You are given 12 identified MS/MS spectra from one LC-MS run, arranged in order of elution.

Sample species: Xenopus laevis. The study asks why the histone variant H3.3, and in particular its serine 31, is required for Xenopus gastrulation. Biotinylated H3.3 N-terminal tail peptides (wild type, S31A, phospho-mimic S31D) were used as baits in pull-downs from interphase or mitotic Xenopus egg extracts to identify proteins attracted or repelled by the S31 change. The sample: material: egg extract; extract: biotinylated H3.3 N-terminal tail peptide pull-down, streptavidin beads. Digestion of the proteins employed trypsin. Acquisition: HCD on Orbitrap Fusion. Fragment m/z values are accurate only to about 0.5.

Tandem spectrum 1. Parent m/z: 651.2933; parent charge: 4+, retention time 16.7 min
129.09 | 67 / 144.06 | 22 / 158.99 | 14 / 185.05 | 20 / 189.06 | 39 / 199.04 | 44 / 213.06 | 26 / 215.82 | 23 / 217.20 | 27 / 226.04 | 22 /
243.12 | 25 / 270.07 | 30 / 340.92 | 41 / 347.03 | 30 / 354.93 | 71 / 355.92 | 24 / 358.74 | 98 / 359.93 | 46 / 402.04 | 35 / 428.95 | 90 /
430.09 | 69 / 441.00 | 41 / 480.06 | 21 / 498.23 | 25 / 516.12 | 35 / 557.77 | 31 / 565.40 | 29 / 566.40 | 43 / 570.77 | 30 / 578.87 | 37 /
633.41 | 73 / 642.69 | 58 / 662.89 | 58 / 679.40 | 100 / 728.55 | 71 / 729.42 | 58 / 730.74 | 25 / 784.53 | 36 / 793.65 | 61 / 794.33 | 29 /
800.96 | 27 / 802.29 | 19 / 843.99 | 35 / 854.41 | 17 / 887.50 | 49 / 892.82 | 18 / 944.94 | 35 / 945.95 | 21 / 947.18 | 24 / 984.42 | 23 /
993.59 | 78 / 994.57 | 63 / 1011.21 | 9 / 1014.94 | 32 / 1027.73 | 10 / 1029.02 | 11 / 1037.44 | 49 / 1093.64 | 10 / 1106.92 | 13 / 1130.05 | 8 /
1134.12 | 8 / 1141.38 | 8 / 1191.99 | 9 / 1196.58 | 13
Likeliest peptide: DTANQSPDSTEVAEERAHTDTAEK
Confidence: 0.99
Lower-ranked matches: none
Modifications: none | Calculated monoisotopic mass: 2601.1427 Da | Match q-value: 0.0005 | Neutral mass: 2601.144 Da
Assigned peaks:
y3 +AEK: 347.03
y12++: 679.40
y14++ +EV: 793.65
y15++ +T: 843.99
y16++ +S: 887.50
y17++ +D: 944.94
y18++ +P: 993.59
y18+++: 662.89
y19++ +S: 1037.44
b2 +DT: 217.20
b4 +AN: 402.04
y1-H2O: 129.09
y8-H2O: 854.41
y18-H2O++: 984.42
b2-H2O: 199.04
b3-H2O: 270.07
a2: 189.06

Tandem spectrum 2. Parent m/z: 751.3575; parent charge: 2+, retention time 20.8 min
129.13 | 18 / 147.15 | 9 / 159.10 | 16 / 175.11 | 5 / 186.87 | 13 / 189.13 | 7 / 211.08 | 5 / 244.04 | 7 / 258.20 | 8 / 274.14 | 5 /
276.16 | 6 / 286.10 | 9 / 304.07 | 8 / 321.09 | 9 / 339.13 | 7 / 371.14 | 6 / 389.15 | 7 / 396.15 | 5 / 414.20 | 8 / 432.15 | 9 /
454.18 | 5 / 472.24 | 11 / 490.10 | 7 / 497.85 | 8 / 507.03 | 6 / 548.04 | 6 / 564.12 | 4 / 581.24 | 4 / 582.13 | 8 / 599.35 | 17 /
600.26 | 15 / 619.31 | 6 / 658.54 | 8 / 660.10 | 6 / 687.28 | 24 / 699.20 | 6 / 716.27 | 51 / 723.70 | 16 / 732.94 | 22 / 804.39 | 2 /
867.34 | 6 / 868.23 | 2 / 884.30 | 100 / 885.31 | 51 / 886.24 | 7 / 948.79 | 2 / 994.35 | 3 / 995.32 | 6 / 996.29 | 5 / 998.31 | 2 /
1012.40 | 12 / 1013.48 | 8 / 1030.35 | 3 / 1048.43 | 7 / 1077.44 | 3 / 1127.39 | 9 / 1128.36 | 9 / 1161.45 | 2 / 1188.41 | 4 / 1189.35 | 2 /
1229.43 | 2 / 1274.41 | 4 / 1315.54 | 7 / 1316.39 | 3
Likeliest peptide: SVSTDQPAPANGMAR
Confidence: 0.99
Lower-ranked matches: none
Modifications: none | Calculated monoisotopic mass: 1500.6991 Da | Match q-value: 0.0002 | Neutral mass: 1500.700 Da
Assigned peaks:
y1 +R: 175.11
y5: 548.04
y6 +A: 619.31
y7 +P: 716.27
y9 +PA: 884.30
y10 +Q: 1012.40
y11 +D: 1127.39
y11++: 564.12
y13 +ST: 1315.54
b2 +SV: 186.87
b3 +S: 274.14
b5 +TD: 490.10
y9-NH3: 867.34
y10-H2O: 994.35
y10-NH3: 995.32
a2: 159.10
a7: 687.28
y9-NH3 13C: 868.23
y9 13C: 885.31
y10-NH3 13C: 996.29
y10 13C: 1013.48
y13 13C: 1316.39

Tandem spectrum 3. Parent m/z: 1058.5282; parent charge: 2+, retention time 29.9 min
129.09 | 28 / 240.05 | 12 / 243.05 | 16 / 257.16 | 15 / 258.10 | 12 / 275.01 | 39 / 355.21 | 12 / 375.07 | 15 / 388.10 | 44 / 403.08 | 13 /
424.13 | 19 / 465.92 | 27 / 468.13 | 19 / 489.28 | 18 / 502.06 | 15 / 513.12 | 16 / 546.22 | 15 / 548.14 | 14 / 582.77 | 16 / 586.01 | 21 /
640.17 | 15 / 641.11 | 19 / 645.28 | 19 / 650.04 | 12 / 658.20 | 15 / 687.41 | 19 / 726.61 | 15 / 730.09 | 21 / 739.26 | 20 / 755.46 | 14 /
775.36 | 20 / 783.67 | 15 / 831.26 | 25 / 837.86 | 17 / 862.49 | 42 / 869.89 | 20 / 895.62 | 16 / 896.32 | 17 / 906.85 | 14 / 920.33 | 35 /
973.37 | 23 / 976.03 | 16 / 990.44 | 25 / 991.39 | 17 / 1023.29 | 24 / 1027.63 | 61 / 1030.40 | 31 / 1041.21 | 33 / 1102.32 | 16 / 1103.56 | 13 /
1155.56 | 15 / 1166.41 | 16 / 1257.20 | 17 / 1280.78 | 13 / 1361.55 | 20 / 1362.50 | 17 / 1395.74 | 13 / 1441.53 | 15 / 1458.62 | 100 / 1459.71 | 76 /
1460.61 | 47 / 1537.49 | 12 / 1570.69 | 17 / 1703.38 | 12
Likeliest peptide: GVMGGQQPSGVQQSGTQTIQK
Confidence: 0.90
Lower-ranked matches: none
Modifications: none | Calculated monoisotopic mass: 2115.0379 Da | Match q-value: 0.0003 | From protein: General vesicular transport factor p115 (uso1.L, A0A1L8HV92) | Protein positions: 6-26 | Neutral mass: 2115.042 Da
Assigned peaks:
y2 +QK: 275.01
y3 +I: 388.10
y4 +T: 489.28
y7 +GTQ: 775.36
y8 +S: 862.49
y9 +Q: 990.44
y13: 1361.55
y14 +P: 1458.62
y20++: 1030.40
b7: 658.20
y9-NH3: 973.37
b6-NH3: 513.12
b7-H2O: 640.17
b7-NH3: 641.11
a6: 502.06
y9 13C: 991.39
y13 13C: 1362.50
y14 13C: 1459.71

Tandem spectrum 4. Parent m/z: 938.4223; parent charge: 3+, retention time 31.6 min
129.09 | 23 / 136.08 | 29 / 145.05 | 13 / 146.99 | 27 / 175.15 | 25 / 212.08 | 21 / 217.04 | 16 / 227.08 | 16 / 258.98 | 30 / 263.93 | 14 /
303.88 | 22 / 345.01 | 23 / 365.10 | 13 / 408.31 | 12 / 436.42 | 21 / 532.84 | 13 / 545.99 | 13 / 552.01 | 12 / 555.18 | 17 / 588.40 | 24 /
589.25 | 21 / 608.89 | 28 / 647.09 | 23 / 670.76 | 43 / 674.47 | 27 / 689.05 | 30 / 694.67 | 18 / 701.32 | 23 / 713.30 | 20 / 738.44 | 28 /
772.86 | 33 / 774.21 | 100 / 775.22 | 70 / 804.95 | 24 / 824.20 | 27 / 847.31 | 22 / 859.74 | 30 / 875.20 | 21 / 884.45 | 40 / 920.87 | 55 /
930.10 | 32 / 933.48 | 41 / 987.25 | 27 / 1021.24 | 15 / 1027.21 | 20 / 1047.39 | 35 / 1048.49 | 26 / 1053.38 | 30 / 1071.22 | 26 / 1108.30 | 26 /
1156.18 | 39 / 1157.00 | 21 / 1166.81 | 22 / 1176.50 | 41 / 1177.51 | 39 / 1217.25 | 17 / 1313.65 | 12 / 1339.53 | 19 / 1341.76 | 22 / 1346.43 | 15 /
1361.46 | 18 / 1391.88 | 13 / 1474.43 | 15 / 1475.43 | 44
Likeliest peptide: SSERWQPDTEEEYEDSSGNVVNKK
Confidence: 0.90
Lower-ranked matches: none
Modifications: none | Calculated monoisotopic mass: 2812.2424 Da | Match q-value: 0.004 | Neutral mass: 2812.245 Da
Assigned peaks:
y1 +K: 146.99
y6: 701.32
y10: 1047.39
y11 +E: 1176.50
y12 +Y: 1339.53
y12++: 670.76
b2 +SS: 175.15
b3 +E: 303.88
b6 +RWQ: 774.21
b7++ +P: 436.42
b10++ +DTE: 608.89
b12 +EE: 1474.43
imm Y: 136.08
y10 13C: 1048.49

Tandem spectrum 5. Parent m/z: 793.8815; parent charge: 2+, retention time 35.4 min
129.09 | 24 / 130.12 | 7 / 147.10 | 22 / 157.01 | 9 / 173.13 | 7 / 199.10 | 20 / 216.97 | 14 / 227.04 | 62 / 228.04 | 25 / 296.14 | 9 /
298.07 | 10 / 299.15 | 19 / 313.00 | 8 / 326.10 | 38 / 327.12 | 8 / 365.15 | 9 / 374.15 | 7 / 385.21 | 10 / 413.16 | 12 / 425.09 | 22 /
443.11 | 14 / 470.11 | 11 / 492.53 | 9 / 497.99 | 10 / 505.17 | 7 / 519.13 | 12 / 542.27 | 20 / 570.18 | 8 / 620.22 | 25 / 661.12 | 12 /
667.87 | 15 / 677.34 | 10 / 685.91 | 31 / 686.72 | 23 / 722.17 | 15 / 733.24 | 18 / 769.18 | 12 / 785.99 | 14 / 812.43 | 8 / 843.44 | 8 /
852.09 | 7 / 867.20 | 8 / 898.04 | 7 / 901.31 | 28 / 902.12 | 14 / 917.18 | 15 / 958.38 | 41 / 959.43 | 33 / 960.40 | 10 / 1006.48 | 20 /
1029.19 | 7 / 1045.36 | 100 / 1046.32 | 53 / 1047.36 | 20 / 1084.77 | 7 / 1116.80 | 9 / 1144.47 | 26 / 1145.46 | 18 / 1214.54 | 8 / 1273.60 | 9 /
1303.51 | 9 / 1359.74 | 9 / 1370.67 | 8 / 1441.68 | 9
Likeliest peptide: ESPEVSGPALTDEQK
Confidence: 0.99
Lower-ranked matches: none
Modifications: none | Calculated monoisotopic mass: 1585.7471 Da | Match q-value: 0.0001 | From protein: ADP-ribosylation factor-like protein 6-interacting protein 4 (arl6ip4, Q3KPW4) | Protein positions: 158-172 | Neutral mass: 1585.748 Da
Assigned peaks:
y1 +K: 147.10
y4 +DEQ: 519.13
y5 +T: 620.22
y6 +L: 733.24
y8 +PA: 901.31
y9 +G: 958.38
y10 +S: 1045.36
y11 +V: 1144.47
y12 +E: 1273.60
y13 +P: 1370.67
y13++: 685.91
b2 +ES: 216.97
b4 +PE: 443.11
b5 +V: 542.27
y1-H2O: 129.09
b2-H2O: 199.10
b3-H2O: 296.14
b4-H2O: 425.09
y8 13C: 902.12
y10 13C: 1046.32
y11 13C: 1145.46

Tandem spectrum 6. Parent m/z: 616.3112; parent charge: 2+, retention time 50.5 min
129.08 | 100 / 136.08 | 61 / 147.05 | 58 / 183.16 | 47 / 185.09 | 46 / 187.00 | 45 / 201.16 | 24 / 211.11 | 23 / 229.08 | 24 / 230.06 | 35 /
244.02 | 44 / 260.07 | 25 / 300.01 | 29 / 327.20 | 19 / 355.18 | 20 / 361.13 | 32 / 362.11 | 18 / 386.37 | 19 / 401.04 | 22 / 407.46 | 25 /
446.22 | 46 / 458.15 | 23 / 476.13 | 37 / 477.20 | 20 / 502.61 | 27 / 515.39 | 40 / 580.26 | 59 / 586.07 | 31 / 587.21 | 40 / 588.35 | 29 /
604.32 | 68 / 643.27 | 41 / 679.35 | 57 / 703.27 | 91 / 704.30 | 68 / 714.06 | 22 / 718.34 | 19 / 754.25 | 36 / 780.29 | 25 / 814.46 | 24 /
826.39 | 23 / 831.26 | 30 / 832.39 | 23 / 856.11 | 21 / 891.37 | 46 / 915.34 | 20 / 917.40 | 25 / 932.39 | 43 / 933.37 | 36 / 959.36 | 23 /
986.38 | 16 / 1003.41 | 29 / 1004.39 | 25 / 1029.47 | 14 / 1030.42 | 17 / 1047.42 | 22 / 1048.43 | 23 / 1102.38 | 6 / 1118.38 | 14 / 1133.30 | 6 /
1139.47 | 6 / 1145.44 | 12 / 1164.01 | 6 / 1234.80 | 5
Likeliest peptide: (+42.01)-AADTQVQDTLK
Confidence: 0.99
Lower-ranked matches: none
Modifications: acetylation on the N-terminus | Calculated monoisotopic mass: 1230.6092 Da | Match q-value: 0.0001 | Neutral mass: 1230.608 Da
Assigned peaks:
y1 +K: 147.05
y2 +L: 260.07
y3 +T: 361.13
y4 +D: 476.13
y5 +Q: 604.32
y6 +V: 703.27
y7 +Q: 831.26
y8 +T: 932.39
y9 +D: 1047.42
y10 +A: 1118.38
b2 +(+42.01)-AA: 185.09
b3 +D: 300.01
b4 +T: 401.04
y1-H2O: 129.08
y4-H2O: 458.15
y8-NH3: 915.34
y9-H2O: 1029.47
y9-NH3: 1030.42

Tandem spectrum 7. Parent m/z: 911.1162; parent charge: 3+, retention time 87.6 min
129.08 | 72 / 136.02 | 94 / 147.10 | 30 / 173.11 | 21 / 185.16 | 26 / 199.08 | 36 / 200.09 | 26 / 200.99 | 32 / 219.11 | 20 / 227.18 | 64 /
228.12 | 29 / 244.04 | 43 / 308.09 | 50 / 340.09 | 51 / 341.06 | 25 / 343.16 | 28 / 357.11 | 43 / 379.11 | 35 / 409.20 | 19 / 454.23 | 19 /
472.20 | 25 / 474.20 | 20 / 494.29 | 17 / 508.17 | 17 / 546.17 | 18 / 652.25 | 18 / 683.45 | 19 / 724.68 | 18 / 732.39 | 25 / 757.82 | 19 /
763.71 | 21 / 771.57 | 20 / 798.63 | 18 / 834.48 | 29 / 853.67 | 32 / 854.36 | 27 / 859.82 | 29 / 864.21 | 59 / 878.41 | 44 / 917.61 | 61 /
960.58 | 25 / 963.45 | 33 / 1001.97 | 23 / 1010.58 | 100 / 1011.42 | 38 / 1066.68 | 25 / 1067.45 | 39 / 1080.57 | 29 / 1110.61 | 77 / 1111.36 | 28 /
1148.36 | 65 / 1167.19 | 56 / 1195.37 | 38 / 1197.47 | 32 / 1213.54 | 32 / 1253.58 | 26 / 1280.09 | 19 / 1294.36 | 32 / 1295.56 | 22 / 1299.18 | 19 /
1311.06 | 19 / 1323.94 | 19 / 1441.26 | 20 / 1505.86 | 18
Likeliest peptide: ATPELSIGEFESQELHVESATLSEK
Confidence: 0.90
Lower-ranked matches: none
Modifications: none | Calculated monoisotopic mass: 2730.3236 Da | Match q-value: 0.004 | Neutral mass: 2730.327 Da
Assigned peaks:
y1 +K: 147.10
y8: 864.21
y9 +V: 963.45
y11 +LH: 1213.54
y16++: 917.61
y18++ +GE: 1010.58
y19++ +I: 1067.45
y20++ +S: 1110.61
y21++ +L: 1167.19
y23++ +PE: 1280.09
y23+++: 853.67
b2 +AT: 173.11
y1-H2O: 129.08
b5-H2O: 494.29

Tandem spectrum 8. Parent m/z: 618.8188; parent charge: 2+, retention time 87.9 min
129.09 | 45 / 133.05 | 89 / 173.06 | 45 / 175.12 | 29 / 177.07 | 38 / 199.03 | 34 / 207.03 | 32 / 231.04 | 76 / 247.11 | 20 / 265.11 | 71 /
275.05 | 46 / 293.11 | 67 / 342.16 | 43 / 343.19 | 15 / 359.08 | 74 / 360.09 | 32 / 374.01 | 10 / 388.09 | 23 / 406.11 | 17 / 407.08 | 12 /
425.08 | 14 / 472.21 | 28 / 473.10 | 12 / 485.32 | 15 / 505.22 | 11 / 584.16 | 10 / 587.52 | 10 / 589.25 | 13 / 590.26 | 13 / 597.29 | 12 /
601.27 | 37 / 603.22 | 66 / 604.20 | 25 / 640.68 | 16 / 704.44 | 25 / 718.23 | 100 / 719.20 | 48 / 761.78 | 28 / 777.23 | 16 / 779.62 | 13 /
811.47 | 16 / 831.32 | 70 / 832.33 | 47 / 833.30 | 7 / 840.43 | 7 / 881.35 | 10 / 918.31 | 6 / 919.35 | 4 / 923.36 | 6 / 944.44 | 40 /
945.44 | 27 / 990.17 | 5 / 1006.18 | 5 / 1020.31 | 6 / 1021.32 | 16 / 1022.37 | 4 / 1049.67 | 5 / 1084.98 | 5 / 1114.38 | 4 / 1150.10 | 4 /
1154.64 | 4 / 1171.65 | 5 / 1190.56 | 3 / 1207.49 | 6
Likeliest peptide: EYLLDMIPSR
Confidence: 0.99
Lower-ranked matches: none
Modifications: none | Calculated monoisotopic mass: 1235.6220 Da | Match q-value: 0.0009 | Neutral mass: 1235.623 Da
Assigned peaks:
y1 +R: 175.12
y3 +PS: 359.08
y4 +I: 472.21
y5 +M: 603.22
y6 +D: 718.23
y7 +L: 831.32
y8 +L: 944.44
b2 +EY: 293.11
b3 +L: 406.11
b2-H2O: 275.05
b3-H2O: 388.09
a2: 265.11
y5 13C: 604.20
y6 13C: 719.20
y7 13C: 832.33
y8 13C: 945.44

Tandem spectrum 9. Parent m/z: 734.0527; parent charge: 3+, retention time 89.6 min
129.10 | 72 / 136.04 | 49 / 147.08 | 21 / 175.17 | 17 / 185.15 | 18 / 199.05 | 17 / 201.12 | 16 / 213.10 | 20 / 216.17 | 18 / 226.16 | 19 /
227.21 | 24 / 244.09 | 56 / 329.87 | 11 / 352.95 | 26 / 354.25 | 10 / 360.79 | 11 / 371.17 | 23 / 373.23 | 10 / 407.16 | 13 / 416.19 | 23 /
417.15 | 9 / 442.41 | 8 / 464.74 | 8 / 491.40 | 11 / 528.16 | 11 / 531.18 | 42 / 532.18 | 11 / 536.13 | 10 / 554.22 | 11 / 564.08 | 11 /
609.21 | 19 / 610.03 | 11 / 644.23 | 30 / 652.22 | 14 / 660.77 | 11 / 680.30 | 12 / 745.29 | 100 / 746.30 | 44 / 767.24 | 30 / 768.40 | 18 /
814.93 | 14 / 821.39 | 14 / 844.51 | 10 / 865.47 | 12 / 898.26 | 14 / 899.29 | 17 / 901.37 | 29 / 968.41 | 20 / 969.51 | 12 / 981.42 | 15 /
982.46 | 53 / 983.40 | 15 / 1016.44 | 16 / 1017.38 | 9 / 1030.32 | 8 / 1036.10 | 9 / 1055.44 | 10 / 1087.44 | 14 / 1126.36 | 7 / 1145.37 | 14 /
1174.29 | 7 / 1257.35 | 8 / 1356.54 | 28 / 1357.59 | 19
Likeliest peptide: VLIMHGGLFSEDGVTLDQIR
Confidence: 0.99
Lower-ranked matches: none
Modifications: none | Calculated monoisotopic mass: 2199.1358 Da | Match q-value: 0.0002 | Neutral mass: 2199.136 Da
Assigned peaks:
y3 +QIR: 416.19
y4 +D: 531.18
y5 +L: 644.23
y6 +T: 745.29
y6++: 373.23
y7 +V: 844.51
y8 +G: 901.37
y9 +D: 1016.44
y10 +E: 1145.37
b2 +VL: 213.10
b8: 821.39
b9 +F: 968.41
b10 +S: 1055.44
b10++: 528.16
b13 +EDG: 1356.54
a2: 185.15
a7: 680.30
y4 13C: 532.18
y6 13C: 746.30
b9 13C: 969.51
y9 13C: 1017.38
b13 13C: 1357.59

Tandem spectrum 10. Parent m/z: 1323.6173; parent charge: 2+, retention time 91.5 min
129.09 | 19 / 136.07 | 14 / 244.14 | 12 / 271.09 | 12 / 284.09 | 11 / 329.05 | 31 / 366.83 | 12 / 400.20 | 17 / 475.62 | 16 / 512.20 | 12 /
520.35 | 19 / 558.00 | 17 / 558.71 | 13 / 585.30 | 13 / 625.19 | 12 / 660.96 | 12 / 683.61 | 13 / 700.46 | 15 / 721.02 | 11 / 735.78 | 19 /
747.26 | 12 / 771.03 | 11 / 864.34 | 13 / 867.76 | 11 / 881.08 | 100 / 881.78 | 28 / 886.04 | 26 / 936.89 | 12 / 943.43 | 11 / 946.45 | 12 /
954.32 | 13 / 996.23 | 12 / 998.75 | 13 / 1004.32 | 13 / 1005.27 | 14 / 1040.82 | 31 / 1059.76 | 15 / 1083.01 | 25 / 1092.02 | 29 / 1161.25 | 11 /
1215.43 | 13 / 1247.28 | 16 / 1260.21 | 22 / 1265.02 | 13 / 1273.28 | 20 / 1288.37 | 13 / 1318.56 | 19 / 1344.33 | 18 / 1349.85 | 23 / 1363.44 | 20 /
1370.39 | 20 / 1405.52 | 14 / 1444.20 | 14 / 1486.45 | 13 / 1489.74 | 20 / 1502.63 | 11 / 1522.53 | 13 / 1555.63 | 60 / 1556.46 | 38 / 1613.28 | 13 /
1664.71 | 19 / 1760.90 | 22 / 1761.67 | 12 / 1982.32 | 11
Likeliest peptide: AQEAEPEMPPYDETTQALIDAAQK
Confidence: 0.90
Lower-ranked matches: none
Modifications: none | Calculated monoisotopic mass: 2645.2167 Da | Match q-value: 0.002 | From protein: Glucosidase 2 subunit beta (prkcsh.S, Q6GLZ2) | Protein positions: 337-360 | Neutral mass: 2645.220 Da
Assigned peaks:
y16: 1760.90
y16++: 881.08
y17++ +M: 946.45
y19++ +PE: 1059.76
b3 +AQE: 329.05
b4 +A: 400.20
y1-H2O: 129.09
b5-NH3: 512.20
a11: 1215.43
y23++ or y12: 1288.37
imm Y: 136.07

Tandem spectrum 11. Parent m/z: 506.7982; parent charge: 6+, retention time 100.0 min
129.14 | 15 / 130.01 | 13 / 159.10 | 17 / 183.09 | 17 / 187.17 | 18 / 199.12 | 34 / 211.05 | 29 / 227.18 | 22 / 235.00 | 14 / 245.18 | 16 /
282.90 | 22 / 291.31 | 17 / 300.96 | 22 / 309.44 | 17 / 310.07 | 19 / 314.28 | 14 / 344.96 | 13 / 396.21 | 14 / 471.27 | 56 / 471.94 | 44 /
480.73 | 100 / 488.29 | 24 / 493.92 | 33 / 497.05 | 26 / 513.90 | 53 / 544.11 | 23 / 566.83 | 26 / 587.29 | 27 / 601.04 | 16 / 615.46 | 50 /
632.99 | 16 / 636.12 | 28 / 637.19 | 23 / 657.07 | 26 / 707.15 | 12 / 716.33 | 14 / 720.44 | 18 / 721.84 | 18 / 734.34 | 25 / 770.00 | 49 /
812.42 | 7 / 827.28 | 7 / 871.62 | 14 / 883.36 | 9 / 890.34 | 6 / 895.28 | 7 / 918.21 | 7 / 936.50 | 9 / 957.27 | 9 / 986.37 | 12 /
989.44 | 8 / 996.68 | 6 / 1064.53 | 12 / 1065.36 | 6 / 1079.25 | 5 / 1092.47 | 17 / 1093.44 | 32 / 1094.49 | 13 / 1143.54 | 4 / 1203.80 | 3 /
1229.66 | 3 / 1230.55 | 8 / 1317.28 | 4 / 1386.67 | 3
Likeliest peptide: PELAVERVVVHPLVLLSVVDHFNRIGK
Confidence: 0.90
Lower-ranked matches: none
Modifications: none | Calculated monoisotopic mass: 3034.7444 Da | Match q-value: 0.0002 | From protein: 26S proteasome non-ATPase regulatory subunit 7 (psmd7.S, A0A1L8GER1) | Protein positions: 2-28 | Neutral mass: 3034.746 Da
Assigned peaks:
y3++ +IGK: 159.10
y5 +NR: 587.29
y6 +F: 734.34
y7 +H: 871.62
y8 +D: 986.37
y8++: 493.92
b2 +PE: 227.18
b10: 1092.47
b11 +H: 1229.66
b11++: 615.46
b13++ +PL: 720.44
b13+++: 480.73
b14++ +V: 770.00
b14+++: 513.90
b16++ +LL: 883.36
y1-H2O: 129.14
y6-H2O: 716.33
a2: 199.12
a10: 1064.53

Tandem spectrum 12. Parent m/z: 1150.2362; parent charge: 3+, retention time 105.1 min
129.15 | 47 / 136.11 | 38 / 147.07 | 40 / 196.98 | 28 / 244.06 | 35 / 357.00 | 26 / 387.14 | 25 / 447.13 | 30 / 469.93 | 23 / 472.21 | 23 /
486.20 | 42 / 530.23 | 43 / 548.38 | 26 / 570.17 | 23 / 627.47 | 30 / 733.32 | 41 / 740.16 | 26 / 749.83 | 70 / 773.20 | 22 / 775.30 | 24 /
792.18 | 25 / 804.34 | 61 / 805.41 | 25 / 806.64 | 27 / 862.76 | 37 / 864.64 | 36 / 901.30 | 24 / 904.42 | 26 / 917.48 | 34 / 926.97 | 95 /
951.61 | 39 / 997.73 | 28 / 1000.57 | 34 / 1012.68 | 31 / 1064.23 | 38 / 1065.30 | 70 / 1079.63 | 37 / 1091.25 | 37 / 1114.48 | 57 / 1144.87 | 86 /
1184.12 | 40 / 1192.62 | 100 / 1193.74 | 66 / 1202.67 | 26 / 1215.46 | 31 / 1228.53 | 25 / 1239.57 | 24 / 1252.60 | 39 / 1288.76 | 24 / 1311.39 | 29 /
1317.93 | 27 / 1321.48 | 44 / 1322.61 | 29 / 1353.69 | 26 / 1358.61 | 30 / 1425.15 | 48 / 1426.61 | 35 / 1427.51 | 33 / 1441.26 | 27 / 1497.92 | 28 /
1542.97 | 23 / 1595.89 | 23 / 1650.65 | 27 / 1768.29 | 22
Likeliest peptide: (+42.01)-MLSRPKPGESEEDLLQFQEQFLAANTSAAAK
Confidence: 0.99
Lower-ranked matches: none
Modifications: acetylation on the N-terminus | Calculated monoisotopic mass: 3447.6980 Da | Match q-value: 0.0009 | Neutral mass: 3447.687 Da
Assigned peaks:
y1 +K: 147.07
y5: 447.13
y6 +T: 548.38
y8 +AN: 733.32
y9 +A: 804.34
y10 +L: 917.48
y12 +QF: 1192.62
y13 +E: 1321.48
b4: 530.23
b13++: 749.83
b14++ +L: 806.64
b16++ +LQ: 926.97
b17++ +F: 1000.57
b18++ +Q: 1064.23
b23++: 1358.61
b20-H2O++: 1184.12
y16++ or b15++: 862.76
y9 13C: 805.41
y12 13C: 1193.74
y13 13C: 1322.61